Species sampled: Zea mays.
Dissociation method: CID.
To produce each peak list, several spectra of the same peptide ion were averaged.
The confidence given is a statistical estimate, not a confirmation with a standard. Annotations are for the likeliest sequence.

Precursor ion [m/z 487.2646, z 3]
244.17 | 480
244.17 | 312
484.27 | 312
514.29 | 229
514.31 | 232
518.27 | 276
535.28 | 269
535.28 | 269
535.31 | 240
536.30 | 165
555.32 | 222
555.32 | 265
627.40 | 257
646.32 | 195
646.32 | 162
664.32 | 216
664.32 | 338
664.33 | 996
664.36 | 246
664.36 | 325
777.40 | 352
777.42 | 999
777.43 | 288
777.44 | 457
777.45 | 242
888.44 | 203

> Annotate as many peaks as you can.
244.17 y2 +PK | 535.28 y4 +QY | 664.33 y5 +E | 777.42 y6 +L | 484.27 b5 | 555.32 b6 +A | 518.27 y4-NH3 | 646.32 y5-H2O | 888.44 y7-NH3

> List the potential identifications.
VAEIAAQLEQYPK (99%)